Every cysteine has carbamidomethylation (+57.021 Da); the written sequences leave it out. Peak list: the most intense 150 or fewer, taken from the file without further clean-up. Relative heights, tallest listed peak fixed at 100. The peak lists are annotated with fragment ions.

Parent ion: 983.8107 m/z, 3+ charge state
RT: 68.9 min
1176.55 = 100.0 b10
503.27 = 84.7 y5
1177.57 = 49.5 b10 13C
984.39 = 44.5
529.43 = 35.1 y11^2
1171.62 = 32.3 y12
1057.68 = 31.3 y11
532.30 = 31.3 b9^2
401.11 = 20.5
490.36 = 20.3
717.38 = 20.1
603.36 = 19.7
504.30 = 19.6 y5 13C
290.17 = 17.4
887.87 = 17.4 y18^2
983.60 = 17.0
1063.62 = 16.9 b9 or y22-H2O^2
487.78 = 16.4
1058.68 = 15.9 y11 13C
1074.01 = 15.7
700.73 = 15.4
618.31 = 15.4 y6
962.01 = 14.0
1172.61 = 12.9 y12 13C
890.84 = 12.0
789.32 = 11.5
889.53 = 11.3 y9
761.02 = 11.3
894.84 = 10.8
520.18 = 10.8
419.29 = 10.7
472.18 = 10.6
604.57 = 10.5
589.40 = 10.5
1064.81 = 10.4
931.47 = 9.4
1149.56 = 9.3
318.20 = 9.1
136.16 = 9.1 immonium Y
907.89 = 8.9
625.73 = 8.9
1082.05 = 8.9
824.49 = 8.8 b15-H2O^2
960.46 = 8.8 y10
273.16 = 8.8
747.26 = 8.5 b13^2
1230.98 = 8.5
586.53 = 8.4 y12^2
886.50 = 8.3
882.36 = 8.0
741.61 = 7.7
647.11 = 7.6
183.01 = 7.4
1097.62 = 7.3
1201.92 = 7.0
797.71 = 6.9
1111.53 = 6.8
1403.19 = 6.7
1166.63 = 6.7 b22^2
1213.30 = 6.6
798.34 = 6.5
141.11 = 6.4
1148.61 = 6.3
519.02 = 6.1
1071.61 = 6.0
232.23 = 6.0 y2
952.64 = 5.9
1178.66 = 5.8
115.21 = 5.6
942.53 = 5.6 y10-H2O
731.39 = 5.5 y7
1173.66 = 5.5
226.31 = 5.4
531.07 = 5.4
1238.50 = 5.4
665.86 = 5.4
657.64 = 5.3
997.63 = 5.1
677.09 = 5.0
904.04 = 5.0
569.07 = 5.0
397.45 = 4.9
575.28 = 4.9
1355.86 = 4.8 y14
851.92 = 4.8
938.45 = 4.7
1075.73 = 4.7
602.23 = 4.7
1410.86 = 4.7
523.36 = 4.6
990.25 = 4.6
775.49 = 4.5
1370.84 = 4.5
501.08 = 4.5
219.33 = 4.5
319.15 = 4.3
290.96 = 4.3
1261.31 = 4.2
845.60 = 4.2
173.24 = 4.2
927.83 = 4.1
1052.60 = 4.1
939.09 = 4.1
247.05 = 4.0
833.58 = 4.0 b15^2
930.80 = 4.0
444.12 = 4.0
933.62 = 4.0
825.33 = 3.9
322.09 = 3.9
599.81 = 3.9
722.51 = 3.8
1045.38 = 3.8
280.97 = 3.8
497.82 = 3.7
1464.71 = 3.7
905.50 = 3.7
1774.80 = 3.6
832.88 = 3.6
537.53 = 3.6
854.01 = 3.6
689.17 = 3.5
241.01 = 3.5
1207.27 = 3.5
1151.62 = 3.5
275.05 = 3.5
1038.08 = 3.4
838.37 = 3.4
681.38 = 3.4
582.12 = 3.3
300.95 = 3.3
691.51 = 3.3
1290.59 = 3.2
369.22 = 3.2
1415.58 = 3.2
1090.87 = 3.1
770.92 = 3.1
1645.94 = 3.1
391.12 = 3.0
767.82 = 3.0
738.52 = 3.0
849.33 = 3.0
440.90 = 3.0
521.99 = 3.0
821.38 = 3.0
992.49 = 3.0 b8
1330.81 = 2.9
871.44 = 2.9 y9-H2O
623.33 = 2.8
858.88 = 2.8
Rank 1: RPYNDCSVAIPGYTAINPAGTIDPSSGR (near certain)
Formula: C126H197N37O43S | Precursor error: +0.5 ppm | Bonds covered: 14 of 27 | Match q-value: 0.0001 | From protein: Outer membrane protein assembly factor BamA (bamA, A0A2N9ASX0) | Location: 555-582 | Taxon: Methylorubrum extorquens | Precursor neutral mass: 2948.410 Da

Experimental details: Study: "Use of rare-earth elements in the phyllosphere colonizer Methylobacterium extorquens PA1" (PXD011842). The sample comes from Methylorubrum extorquens PA1. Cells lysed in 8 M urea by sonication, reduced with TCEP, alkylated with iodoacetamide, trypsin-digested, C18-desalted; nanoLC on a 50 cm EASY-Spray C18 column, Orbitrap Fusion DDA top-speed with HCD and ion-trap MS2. The sample: strain: PA1; material: bacterial cells. Protein cleavage by trypsin. Instrument used: Orbitrap Fusion. Fragmentation used: HCD. The fragment scans are low resolution (about ±0.5 m/z).